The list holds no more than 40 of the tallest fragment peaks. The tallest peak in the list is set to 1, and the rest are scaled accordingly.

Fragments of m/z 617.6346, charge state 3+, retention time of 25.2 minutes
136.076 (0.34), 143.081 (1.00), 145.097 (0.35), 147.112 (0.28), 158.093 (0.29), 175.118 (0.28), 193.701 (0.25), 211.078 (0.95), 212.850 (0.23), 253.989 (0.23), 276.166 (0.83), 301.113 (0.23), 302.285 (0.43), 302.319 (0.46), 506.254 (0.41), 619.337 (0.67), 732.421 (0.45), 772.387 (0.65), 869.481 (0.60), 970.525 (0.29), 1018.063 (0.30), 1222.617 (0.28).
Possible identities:
1. AASTNDASYTHILTETR: confident
Chemical formula: C77H123N23O30 | Explained intensity: 55% | Bonds covered: 8 of 16 | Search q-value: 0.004 | Order not fixed by the main ion series: S3-Y9, T14-E15
Marked peaks:
136.076 (0.34) "imm(Y)", 143.081 (1.00) "b2", 145.097 (0.35) "none", 147.112 (0.28) "none", 158.093 (0.29) "y1-NH3", 175.118 (0.28) "y1", 193.701 (0.25) "none", 211.078 (0.95) "none", 212.850 (0.23) "none", 253.989 (0.23) "none", 276.166 (0.83) "y2", 301.113 (0.23) "int NDA", 302.285 (0.43) "none", 302.319 (0.46) "none", 506.254 (0.41) "y4", 619.337 (0.67) "y5", 732.421 (0.45) "y6", 772.387 (0.65) "none", 869.481 (0.60) "y7", 970.525 (0.29) "y8", 1018.063 (0.30) "none", 1222.617 (0.28) "none".

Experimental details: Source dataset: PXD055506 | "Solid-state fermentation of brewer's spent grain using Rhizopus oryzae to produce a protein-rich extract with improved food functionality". The study's record names Hordeum vulgare and Rhizopus arrhizus. Recorded for this sample: treatment: solid-state fermentation with Rhizopus oryzae; material: brewer's spent grain. The protease used was trypsin. MS instrument: Q Exactive HF | fragmentation: HCD.